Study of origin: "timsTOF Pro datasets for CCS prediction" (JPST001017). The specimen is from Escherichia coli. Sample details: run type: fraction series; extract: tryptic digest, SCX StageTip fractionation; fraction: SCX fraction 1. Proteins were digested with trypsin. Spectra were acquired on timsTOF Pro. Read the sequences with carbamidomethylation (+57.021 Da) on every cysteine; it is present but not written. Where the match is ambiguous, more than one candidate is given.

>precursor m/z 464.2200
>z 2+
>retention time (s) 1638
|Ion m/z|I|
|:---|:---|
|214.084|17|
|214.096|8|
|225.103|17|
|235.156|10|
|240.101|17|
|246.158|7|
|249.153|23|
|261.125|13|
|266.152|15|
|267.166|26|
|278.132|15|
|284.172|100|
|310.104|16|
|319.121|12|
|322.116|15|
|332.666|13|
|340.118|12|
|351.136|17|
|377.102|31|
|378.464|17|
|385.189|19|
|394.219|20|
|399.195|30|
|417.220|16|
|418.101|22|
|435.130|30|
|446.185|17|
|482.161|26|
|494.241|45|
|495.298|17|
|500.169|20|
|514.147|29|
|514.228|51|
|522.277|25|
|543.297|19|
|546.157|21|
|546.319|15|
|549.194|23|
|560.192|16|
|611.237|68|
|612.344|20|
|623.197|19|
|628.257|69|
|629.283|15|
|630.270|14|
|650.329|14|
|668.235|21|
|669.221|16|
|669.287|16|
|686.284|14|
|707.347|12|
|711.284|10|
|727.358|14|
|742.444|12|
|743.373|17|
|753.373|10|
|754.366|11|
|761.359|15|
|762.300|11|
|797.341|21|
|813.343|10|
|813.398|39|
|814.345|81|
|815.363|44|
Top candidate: LWNDDHK (prob. 0.98)
Molecular formula: C41H58N12O13; Bonds covered: 5 of 6; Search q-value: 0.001; Taxon: Escherichia coli; Neutral mass: 926.425 Da; Order taken from the database: H6-K7
Ion assignments: 284.172 [y2] | 399.195 [y3] | 482.161 [internal NDDH] | 514.228 [y4] | 611.237 [y5-NH3] | 628.257 [y5] | 814.345 [y6]